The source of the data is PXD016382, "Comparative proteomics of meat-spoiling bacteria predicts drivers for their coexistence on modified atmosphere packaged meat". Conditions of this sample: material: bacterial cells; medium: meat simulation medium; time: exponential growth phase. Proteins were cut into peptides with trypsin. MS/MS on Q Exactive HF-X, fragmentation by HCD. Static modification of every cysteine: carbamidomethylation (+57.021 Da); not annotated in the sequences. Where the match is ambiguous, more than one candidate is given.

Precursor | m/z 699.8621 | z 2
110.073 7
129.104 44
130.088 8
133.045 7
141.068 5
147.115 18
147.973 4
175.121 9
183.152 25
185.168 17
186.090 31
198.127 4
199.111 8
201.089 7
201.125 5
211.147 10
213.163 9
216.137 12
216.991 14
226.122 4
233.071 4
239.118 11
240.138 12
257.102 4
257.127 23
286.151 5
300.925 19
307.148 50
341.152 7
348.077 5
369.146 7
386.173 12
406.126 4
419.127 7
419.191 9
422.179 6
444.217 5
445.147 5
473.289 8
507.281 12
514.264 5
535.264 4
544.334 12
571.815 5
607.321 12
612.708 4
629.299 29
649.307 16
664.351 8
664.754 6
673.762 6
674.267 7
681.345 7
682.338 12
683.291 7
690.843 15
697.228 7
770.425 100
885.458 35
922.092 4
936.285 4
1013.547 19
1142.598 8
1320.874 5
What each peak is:
175.121 → y1 +R
473.289 → y4 +GLQ
544.334 → y5 +A
770.425 → y7 +PE
885.458 → y8 +D
1013.547 → y9 +K
507.281 → y9++
1142.598 → y10 +E
607.321 → y11++ +A
186.090 → b2 +AN
257.127 → b3 +A
386.173 → b4 +E
514.264 → b5 +K
629.299 → b6 +D
286.151 → y2-NH3
239.118 → b3-H2O
369.146 → b4-NH3
419.191 → b8-H2O++
201.089 → int. AE
444.217 → int. AEKD
Top hit: ANAEKDPEAGLQR
Chance of being right: 0.99
Modified residues: none
Elemental formula: C57H95N19O22
Monoisotopic mass: 1397.6899 Da
Precursor mass error: +14.1 ppm
Bond coverage: 8 of 12
Protein's organism: Brochothrix thermosphacta